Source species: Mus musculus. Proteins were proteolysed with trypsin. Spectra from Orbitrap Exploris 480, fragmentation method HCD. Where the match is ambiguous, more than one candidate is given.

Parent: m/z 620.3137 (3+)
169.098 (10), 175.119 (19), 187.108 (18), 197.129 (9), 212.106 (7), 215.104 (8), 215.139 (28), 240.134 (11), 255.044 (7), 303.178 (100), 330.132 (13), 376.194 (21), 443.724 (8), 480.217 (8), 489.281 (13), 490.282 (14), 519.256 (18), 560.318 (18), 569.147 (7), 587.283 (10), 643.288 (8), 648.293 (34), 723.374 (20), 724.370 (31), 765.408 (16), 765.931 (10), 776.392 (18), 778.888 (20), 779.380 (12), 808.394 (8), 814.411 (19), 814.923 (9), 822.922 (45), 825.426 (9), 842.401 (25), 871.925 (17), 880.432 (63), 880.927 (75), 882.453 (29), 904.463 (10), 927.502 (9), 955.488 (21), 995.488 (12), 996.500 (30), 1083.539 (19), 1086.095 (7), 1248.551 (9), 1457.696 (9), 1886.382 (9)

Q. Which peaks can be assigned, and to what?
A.
- y(1) +R, 175.119
- y(2) +Q, 303.178
- y(4) +TD, 519.256
- y(5) +E, 648.293
- y(6) +K, 776.392
- y(7) +Q, 904.463
- y(12)^2, 765.408
- y(13)^2 +D, 822.922
- y(14)^2 +D, 880.432
- b(2) +VD, 215.104
- b(3) +D, 330.132
- b(7), 842.401
- b(8) +I, 955.488
- b(9) +Q, 1083.539
- b(13)^2, 778.888
- y(7)-H2O^2, 443.724
- y(13)-NH3^2, 814.411
- y(14)-NH3^2, 871.925
- a(2), 187.108
- y(14)^2+i, 880.927

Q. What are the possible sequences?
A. VDDLNREIQKETDQR, probability 99%
Likely interfering peptide: ELNGTYAISGGR [z=2] - y(4) 376.194, y(5) 489.281, y(6) 560.318, y(10) 995.488